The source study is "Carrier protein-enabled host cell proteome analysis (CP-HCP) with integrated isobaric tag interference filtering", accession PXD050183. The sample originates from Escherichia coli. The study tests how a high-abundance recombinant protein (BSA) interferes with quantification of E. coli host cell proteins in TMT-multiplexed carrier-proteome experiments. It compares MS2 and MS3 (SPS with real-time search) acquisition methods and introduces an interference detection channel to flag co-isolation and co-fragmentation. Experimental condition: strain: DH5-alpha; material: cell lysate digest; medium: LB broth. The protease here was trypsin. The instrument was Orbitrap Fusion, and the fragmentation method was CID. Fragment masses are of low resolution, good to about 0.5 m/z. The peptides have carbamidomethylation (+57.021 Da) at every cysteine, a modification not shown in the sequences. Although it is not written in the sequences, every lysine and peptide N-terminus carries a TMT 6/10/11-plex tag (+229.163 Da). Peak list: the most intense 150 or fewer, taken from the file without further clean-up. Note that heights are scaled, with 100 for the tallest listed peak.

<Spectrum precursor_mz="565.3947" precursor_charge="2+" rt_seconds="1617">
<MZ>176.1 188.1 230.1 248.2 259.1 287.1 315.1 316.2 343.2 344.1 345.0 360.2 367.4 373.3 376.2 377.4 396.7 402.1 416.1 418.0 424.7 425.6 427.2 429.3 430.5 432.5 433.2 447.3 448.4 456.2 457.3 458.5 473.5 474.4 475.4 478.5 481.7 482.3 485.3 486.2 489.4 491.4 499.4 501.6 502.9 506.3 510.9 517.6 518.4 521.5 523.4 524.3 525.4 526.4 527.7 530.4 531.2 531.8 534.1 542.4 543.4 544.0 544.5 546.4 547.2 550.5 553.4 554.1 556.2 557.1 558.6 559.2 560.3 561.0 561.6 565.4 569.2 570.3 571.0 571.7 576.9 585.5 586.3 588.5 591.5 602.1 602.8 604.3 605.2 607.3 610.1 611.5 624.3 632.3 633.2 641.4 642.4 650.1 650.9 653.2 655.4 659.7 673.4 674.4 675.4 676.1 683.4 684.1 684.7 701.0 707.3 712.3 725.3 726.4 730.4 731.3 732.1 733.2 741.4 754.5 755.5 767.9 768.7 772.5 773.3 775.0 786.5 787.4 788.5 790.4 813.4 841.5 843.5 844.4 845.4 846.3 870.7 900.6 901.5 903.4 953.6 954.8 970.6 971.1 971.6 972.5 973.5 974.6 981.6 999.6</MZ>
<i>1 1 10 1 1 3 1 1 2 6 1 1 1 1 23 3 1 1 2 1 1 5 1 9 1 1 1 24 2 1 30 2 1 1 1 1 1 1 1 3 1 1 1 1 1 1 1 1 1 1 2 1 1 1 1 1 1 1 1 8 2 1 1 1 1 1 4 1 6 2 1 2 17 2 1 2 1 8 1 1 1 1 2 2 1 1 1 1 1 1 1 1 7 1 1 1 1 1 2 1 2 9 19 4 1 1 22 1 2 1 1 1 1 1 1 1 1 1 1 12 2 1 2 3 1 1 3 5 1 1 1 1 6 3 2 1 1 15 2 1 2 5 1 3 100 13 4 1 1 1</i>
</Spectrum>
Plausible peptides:
#1 GGLILAK (99%)
Modifications: only the fixed ones; Molecular formula: C47[13C]8H98N10[15N]2O12; Precursor error: +9.9 ppm; Explained intensity: 42%; Bond coverage: 6 of 6; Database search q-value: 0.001; From protein: Serine hydroxymethyltransferase (glyA, Q8XA55); Location: 236-242; Taxon: Escherichia coli; Measured neutral mass: 1128.775 Da
Assignments: 287.1 is b1; 344.1 is b2; 376.2 is y1; 377.4 is y1 isotope; 429.3 is a3 or y2-H2O; 447.3 is y2; 448.4 is y2 isotope; 457.3 is b3; 542.4 is y3-H2O or a4; 556.2 is precursor-H2O++; 560.3 is y3; 570.3 is b4; 673.4 is y4; 674.4 is y4 isotope; 683.4 is b5; 754.5 is b6; 755.5 is b6 isotope; 786.5 is y5; 843.5 is y6; 844.4 is y6 isotope